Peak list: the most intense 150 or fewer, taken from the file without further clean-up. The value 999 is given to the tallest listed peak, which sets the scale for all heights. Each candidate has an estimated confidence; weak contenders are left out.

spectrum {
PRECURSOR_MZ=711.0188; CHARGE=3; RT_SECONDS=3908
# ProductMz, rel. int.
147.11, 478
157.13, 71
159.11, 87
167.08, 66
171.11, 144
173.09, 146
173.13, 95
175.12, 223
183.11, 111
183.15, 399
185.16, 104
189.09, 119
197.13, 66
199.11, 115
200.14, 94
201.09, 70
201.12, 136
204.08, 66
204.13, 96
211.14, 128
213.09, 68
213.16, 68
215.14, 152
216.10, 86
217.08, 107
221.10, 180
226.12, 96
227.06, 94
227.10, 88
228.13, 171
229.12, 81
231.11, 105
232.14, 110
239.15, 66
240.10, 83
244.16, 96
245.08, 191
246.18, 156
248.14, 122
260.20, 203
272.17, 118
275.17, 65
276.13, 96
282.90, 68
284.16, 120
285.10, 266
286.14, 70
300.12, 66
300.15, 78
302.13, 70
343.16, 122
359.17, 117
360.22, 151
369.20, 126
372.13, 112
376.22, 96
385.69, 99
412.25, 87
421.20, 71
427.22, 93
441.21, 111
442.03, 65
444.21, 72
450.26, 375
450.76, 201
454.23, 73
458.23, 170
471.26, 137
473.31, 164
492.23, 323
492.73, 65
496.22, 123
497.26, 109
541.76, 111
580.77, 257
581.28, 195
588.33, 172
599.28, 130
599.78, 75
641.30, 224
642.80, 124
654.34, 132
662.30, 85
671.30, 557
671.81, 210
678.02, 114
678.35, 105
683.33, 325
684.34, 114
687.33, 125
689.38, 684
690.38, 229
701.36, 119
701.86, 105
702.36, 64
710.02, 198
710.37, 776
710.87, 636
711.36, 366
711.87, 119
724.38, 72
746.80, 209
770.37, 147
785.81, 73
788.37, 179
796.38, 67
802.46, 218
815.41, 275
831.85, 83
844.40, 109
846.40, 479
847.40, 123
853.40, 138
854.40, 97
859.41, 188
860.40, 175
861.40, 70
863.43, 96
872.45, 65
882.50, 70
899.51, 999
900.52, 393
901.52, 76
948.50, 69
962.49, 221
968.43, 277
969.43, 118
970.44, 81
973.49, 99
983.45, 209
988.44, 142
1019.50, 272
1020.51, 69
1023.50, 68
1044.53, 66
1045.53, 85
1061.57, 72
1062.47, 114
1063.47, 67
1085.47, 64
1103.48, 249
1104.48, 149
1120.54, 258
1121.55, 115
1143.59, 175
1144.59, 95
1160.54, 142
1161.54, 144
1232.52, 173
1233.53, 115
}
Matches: {"KNEVSETAEDEPITDLNVK": "99%"}
Modifications: none
Chemical formula: C89H147N23O37
Cleavages seen: 14 of 18
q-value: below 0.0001
Protein's organism: Sparus aurata
Order not fixed by the main ion series: K1-V4, S5-E6
Annotated peaks: 147.11 y1 +K, 246.18 y2 +V, 360.22 y3 +N, 473.31 y4 +L, 588.33 y5 +D, 689.38 y6 +T, 802.46 y7 +I, 899.51 y8 +P, 450.26 y8(2+), 471.26 b4, 687.33 b6 +SE, 788.37 b7 +T, 859.41 b8 +A, 988.44 b9 +E, 1103.48 b10 +D, 1232.52 b11 +E, 882.50 y8-NH3, 226.12 b2-NH3, 454.23 b4-NH3, 770.37 b7-H2O, 385.69 b7-H2O(2+), 421.20 b8-H2O(2+), 1085.47 b10-H2O, 302.13 int ETA, 343.16 int NEV, 427.22 int PITD, 444.21 int TDLN, 654.34 int PITDLN, 450.76 y8(2+) isotope, 690.38 y6 isotope, 900.52 y8 isotope, 901.52 y8 2nd isotope, 1104.48 b10 isotope, 1233.53 b11 isotope

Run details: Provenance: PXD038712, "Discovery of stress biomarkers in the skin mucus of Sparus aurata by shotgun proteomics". Sample species: Sparus aurata. Sample details: material: skin mucus; treatment: hypoxia. Digestion of the proteins employed trypsin. Acquisition instrument: Q Exactive.